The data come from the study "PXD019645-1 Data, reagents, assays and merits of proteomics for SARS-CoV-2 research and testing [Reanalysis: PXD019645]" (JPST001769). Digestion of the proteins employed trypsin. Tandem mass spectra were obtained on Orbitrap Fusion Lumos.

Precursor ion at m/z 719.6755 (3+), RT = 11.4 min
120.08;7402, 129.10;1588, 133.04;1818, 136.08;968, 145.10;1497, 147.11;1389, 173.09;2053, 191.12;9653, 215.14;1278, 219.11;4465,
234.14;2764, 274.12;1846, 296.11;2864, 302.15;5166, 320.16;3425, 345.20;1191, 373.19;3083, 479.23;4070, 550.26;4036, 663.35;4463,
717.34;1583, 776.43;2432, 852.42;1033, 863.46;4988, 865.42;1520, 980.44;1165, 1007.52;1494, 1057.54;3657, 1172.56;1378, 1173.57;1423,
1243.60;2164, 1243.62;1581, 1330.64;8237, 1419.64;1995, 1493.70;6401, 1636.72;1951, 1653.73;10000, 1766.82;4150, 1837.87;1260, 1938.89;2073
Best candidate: AFTALC(cam)YSADGHSILAGGMSK
P(correct): 99%
Monoisotopic mass: 2156.0031 Da
Mass error: +0.7 ppm
Explained intensity: 86%
Bond coverage: 16 of 20
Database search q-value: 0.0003
Measured neutral mass: 2156.005 Da
Order not fixed by the main ion series: A1-F2, G11-H12, G17-M19
Annotated peaks:
mz,ion
120.08,imm. F
129.10,y1-H2O
133.04,imm. C(cam)
136.08,imm. Y
145.10,TA-CO internal
147.11,y1
173.09,TA internal
191.12,a2
219.11,b2
234.14,y2
274.12,LC(cam) internal
302.15,b3-H2O
320.16,b3
373.19,b4-H2O
479.23,y5
550.26,y6
663.35,y7
776.43,y8
863.46,y9
1057.54,y11
1172.56,y12
1243.62,y13
1330.64,y14
1493.70,y15
1636.72,y16-NH3
1653.73,y16
1766.82,y17
1837.87,y18
1938.89,y19